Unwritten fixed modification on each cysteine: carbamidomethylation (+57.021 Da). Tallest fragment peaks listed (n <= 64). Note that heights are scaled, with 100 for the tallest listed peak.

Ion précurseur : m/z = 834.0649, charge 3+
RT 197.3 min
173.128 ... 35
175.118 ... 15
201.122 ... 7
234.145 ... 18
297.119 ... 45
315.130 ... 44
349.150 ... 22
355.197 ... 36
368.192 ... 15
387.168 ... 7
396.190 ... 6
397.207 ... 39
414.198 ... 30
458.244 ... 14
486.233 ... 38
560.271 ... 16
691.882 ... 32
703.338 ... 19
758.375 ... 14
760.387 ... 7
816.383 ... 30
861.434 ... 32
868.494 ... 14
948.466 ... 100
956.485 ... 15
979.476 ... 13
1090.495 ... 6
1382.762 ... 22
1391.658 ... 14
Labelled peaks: [(173.128, "int(LS-CO)"), (201.122, "int(LS)"), (234.145, "y2"), (297.119, "b3-H2O"), (315.130, "b3"), (396.190, "b4-H2O"), (397.207, "y3"), (414.198, "b4"), (560.271, "y4"), (760.387, "y6"), (861.434, "y7"), (948.466, "y8"), (1391.658, "y12")]
Candidate sequences:
* EANVVGGTYAFTDNLSTSLYYSK: high
Modifications: none | Calculated monoisotopic mass: 2499.1805 Da | Precursor mass error: -3.1 ppm | Cleavages seen: 9 of 22 | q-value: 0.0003 | Taxon: Pseudomonas putida | Observed mass: 2499.173 Da

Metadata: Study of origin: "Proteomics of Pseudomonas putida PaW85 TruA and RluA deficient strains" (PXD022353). Taxonomy: Pseudomonas putida KT2440. The sample: strain: PaW85 (KT2440 isogenic); material: whole cells; genotype: wild type; medium: M9 glucose + casamino acids; time: mid-log phase. Protein cleavage by trypsin. The mass spectrometer was LTQ Orbitrap XL.